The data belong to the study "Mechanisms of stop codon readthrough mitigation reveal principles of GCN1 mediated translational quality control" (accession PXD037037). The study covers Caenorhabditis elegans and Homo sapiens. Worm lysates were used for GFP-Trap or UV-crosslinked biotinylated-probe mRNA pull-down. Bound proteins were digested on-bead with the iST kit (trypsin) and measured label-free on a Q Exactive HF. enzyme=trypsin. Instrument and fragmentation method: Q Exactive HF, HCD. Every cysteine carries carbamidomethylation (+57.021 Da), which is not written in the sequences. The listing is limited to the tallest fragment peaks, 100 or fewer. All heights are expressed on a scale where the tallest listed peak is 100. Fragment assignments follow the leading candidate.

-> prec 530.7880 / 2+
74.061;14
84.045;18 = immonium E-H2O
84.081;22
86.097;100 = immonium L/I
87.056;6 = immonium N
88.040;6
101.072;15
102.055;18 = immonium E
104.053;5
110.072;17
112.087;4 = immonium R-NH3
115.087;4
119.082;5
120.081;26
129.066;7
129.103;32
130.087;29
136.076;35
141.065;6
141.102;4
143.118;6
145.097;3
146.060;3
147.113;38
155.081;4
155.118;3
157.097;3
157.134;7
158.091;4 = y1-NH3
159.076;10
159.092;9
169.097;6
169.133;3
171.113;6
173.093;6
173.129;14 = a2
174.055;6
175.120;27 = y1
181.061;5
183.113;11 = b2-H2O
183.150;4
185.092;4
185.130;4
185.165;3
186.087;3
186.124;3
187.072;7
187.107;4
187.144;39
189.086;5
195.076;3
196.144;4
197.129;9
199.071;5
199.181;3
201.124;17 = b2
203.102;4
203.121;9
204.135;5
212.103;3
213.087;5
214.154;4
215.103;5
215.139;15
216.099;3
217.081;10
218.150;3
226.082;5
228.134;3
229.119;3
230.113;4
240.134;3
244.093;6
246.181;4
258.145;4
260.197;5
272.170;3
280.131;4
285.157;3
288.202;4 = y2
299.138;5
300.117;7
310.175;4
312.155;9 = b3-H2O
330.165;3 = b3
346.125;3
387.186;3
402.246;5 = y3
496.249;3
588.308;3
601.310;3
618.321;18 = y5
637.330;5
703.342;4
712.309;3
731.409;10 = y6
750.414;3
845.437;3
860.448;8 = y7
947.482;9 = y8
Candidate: LSEISENIR [confident]
Modified residues: none | Explained intensity: 32% | Cleavages seen: 7 of 8 | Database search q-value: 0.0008 | Source protein: CTP synthase (ctps-1, A0A8S4QD99) | Neutral mass: 1059.561 Da | Order taken from the database: S5-E6